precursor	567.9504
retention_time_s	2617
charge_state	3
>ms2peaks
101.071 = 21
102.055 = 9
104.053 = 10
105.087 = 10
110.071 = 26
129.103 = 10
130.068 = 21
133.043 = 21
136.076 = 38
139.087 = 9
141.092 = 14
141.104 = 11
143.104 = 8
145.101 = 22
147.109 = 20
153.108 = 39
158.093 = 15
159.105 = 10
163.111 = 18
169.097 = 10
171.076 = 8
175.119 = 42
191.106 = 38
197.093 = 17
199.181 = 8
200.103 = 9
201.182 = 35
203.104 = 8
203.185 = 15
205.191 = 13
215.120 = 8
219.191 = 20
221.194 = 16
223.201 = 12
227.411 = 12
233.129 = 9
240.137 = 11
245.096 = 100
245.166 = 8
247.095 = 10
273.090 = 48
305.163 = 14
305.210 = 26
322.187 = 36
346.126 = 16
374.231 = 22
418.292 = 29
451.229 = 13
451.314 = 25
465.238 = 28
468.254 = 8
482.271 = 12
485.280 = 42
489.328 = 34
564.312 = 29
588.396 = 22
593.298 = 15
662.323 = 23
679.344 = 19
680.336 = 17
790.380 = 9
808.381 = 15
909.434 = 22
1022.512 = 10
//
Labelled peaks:
175.12: y1 +R
322.19: y2 +F
451.23: y3 +E
564.31: y4 +L
679.34: y5 +D
808.38: y6 +E
909.43: y7 +T
1022.51: y8 +L
465.24: b1 +(itraq8)-C(cam)
593.30: b2 +Q
680.34: b3 +S
158.09: y1-NH3
305.16: y2-NH3
790.38: y6-H2O
662.32: b3-H2O
346.13: int. TED
101.07: immonium Q
102.06: immonium E
133.04: immonium C(cam)
305.21: cleaved tag
First choice: (itraq8)-C(cam)QSLTEDLEFR, 99%
Modified residues: an iTRAQ 8-plex tag on the N-terminus and carbamidomethylation on C1
Calculated monoisotopic mass: 1700.8346 Da
Explained intensity: 31%
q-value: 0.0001
Residues whose order the peaks leave open: none

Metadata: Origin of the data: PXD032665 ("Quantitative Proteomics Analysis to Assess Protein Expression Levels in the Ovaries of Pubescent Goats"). The specimen is from Capra hircus. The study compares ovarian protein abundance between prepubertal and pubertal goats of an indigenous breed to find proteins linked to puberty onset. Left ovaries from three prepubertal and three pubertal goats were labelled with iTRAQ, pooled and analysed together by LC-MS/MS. Experimental condition: strain: Anhui white goat; material: ovary; itraq mix: prepubertal and pubertal ovaries. Digestion of the proteins employed trypsin. Acquisition instrument: Q Exactive HF.